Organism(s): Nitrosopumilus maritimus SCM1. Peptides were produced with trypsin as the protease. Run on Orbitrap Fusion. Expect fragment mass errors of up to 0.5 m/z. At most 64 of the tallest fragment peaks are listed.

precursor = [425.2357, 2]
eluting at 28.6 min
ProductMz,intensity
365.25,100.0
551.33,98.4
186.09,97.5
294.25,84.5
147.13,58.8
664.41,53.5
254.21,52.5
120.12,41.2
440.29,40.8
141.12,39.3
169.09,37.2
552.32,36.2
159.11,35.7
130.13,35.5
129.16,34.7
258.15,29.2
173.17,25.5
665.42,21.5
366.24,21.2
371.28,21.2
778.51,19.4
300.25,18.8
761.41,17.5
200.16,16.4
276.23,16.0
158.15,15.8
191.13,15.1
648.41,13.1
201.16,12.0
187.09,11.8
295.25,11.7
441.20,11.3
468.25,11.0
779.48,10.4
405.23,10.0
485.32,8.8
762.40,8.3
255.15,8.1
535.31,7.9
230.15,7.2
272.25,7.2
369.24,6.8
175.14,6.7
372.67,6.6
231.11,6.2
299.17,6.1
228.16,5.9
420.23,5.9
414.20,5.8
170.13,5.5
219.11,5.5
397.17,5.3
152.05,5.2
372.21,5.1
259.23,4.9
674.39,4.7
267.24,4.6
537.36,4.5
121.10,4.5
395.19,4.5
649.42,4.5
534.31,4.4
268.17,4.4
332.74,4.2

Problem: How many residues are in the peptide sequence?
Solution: Peptide length = 7 residues.

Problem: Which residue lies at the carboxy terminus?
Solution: Lysine, written K.

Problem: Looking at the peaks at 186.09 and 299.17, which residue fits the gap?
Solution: Gap 113.08: leucine or isoleucine (L/I), residue mass 113.08.

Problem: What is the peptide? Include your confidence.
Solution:
#1 ANIWAFK (confidence 99%)

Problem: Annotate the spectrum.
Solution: {"120.12": "imm F", "129.16": "y1-H2O", "130.13": "y1-NH3", "147.13": "y1", "158.15": "a2", "159.11": "imm W", "169.09": "b2-NH3", "186.09": "b2", "276.23": "y2-H2O or y4++", "294.25": "y2", "299.17": "b3", "332.74": "y5++", "365.25": "y3", "366.24": "y3 M+1", "468.25": "b4-NH3", "485.32": "b4", "534.31": "y4-NH3", "551.33": "y4", "552.32": "y4 M+1", "664.41": "y5", "665.42": "y5 M+1", "761.41": "y6-NH3", "762.40": "y6-NH3 M+1", "778.51": "y6", "779.48": "y6 M+1"}

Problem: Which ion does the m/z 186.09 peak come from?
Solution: The ion b2 accounts for m/z 186.09: the first 2 residues (AN), charge 1+.

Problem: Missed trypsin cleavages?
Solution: Missed cleavages: none.

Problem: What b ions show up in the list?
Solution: b2, b3 and b4.

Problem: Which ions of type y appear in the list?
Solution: y1, y2, y3, y4, y5 and y6.